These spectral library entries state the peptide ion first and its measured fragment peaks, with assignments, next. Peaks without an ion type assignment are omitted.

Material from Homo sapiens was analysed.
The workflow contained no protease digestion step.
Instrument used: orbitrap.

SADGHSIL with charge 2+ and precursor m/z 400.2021
mz 86.097 abund 449 = imm(L/I)
mz 110.072 abund 184 = imm(H)
mz 131.082 abund 1000 = a2
mz 132.102 abund 258 = y1
mz 159.077 abund 386 = b2
mz 195.088 abund 27 = int(GH)
mz 225.099 abund 28 = int(HS)
mz 282.120 abund 43 = int(GHS)
mz 310.115 abund 157 = int(DGH)
mz 397.147 abund 201 = int(DGHS)
mz 440.186 abund 32 = a5
mz 450.173 abund 21 = b5-H2O
mz 468.184 abund 65 = b5
mz 469.276 abund 33 = y4
mz 526.297 abund 35 = y5
mz 537.206 abund 97 = b6-H2O
mz 555.216 abund 111 = b6
mz 623.316 abund 106 = y6-H2O
mz 640.304 abund 24 = a7
mz 641.325 abund 286 = y6
mz 650.287 abund 93 = b7-H2O
mz 668.299 abund 64 = b7
mz 712.358 abund 72 = y7
mz 799.393 abund 145 = precursor
ID confidence: very high

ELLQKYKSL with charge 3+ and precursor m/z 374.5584
mz 84.045 abund 148 = imm(E-H2O)
mz 84.082 abund 76 = imm(K-NH3)
mz 86.097 abund 1000 = imm(L/I)
mz 101.071 abund 33 = imm(Q)
mz 102.056 abund 25 = a1
mz 132.102 abund 46 = y1
mz 136.076 abund 205 = imm(Y)
mz 201.124 abund 13 = y2-H2O
mz 215.140 abund 32 = a2
mz 219.134 abund 30 = y2
mz 225.124 abund 34 = b2-H2O
mz 242.150 abund 36 = int(LQ)
mz 292.166 abund 54 = int(KY)
mz 347.231 abund 31 = y3
mz 440.272 abund 13 = y7(2+)
mz 510.293 abund 37 = y4
mz 638.388 abund 55 = y5
mz 749.426 abund 19 = y6-NH3
mz 766.450 abund 17 = y6
ID confidence: very high

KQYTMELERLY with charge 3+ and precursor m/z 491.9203
mz 104.053 abund 504 = imm(M)
mz 136.076 abund 559 = imm(Y)
mz 182.082 abund 183 = y1
mz 205.101 abund 33 = int(TM-CO)
mz 215.140 abund 43 = int(EL-CO)
mz 233.096 abund 33 = int(TM)
mz 239.151 abund 61 = b2-H2O
mz 240.134 abund 69 = b2-NH3
mz 243.134 abund 41 = int(EL)
mz 252.135 abund 38 = b4-H2O(2+)
mz 257.162 abund 65 = b2
mz 261.091 abund 51 = int(ME)
mz 393.178 abund 51 = int(QYT)
mz 399.235 abund 68 = int(LER)
mz 402.214 abund 29 = b3-H2O
mz 420.224 abund 85 = b3
mz 434.240 abund 49 = y3-NH3
mz 451.267 abund 265 = y3
mz 503.264 abund 248 = b4-H2O
mz 521.274 abund 392 = b4
mz 562.300 abund 69 = y4-H2O
mz 580.310 abund 823 = y4
mz 634.301 abund 79 = b5-H2O
mz 652.308 abund 234 = b5
mz 693.394 abund 1000 = y5
mz 781.360 abund 171 = b6
mz 804.427 abund 449 = y6-H2O
mz 822.439 abund 571 = y6
ID confidence: very high

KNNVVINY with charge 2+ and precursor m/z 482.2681
mz 72.082 abund 300 = imm(V)
mz 84.082 abund 290 = imm(K-NH3)
mz 86.097 abund 1000 = imm(L/I)
mz 87.056 abund 143 = imm(N)
mz 136.076 abund 585 = imm(Y)
mz 182.082 abund 426 = y1
mz 214.118 abund 26 = int(NV)
mz 226.119 abund 29 = b2-NH3
mz 228.135 abund 94 = int(IN)
mz 229.093 abund 31 = int(NN)
mz 243.145 abund 34 = b2
mz 278.114 abund 25 = y2-H2O
mz 279.098 abund 200 = y2-NH3
mz 296.125 abund 177 = y2
mz 313.188 abund 30 = int(NVV)
mz 328.161 abund 84 = int(NNV)
mz 340.162 abund 26 = b3-NH3
mz 357.186 abund 25 = b3
mz 427.231 abund 39 = int(NNVV)
mz 428.263 abund 48 = a4
mz 439.230 abund 84 = b4-NH3
mz 456.258 abund 230 = b4
mz 527.332 abund 75 = a5
mz 538.298 abund 110 = b5-NH3
mz 555.325 abund 381 = b5
mz 640.413 abund 37 = a6
mz 651.383 abund 54 = b6-NH3
mz 668.412 abund 141 = b6
ID confidence: very high

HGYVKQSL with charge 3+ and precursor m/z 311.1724
mz 72.082 abund 342 = imm(V)
mz 84.045 abund 198 = imm(Q-NH3)
mz 84.082 abund 403 = imm(K-NH3)
mz 86.097 abund 1000 = imm(L/I)
mz 101.072 abund 112 = imm(Q)
mz 110.072 abund 272 = imm(H)
mz 132.102 abund 125 = y1
mz 136.076 abund 189 = imm(Y)
mz 195.089 abund 154 = b2
mz 221.094 abund 17 = int(GY)
mz 340.141 abund 107 = b3-H2O
mz 348.184 abund 15 = b6-H2O(2+)
mz 358.152 abund 233 = b3
mz 429.229 abund 40 = a4
mz 457.219 abund 163 = b4
mz 475.291 abund 23 = y4
mz 585.319 abund 15 = b5
ID confidence: very high